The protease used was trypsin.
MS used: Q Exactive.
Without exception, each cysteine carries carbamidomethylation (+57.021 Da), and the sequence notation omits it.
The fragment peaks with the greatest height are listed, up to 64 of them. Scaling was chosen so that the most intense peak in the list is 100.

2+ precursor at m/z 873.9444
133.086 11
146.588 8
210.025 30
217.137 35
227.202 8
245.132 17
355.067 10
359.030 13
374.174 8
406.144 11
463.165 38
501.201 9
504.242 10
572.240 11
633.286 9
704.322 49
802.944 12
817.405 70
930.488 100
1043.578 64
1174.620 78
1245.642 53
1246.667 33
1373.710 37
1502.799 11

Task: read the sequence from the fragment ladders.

Neutral mass 1745.874 Da (precursor m/z 873.9444, 2+).

Series: y; read from: C-terminus; start: water plus a proton (19.018):
y? 504.242: +485.224 = an unread stretch
y? 633.286: +129.044 = E
y? 1174.620: +541.334 = an unread stretch
y? 1245.642: +71.022 = A
y? 1373.710: +128.068 = Q
Beyond the last y ion, up to the whole peptide (MH+): 373.17 = an unread stretch

b series (read from the N-terminus; start 1.007, a proton):
b2 245.132: +244.125 = a gap that fits F + P, or L/I + M (order open)
b3 374.174: +129.042 = E
b? 704.322: +330.148 = an unread stretch
b? 817.405: +113.083 = L/I
b? 930.488: +113.083 = L/I
b? 1043.578: +113.090 = L/I

Joining the ladders at b 704.322 and y 1174.620: 131.05 = M
Joining the ladders at b 1043.578 and y 633.286: 71.02 = A

Putting the steps together: (244.125 Da)EQAMLLLAE(485.224 Da). This is not a full sequence. Any L could be I.

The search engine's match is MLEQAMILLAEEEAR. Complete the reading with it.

ML accounts for the 244.125 gap (calc. 244.125).
EEAR accounts for the 485.224 gap (calc. 485.223).
The peptide's calculated mass is 1745.869 Da.

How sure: confident
Assignments: [(504.242, "y4"), (633.286, "y5"), (1174.620, "y10"), (1245.642, "y11"), (1373.710, "y12"), (245.132, "b2"), (374.174, "b3"), (704.322, "b6"), (817.405, "b7"), (930.488, "b8"), (1043.578, "b9"), (217.137, "a2")]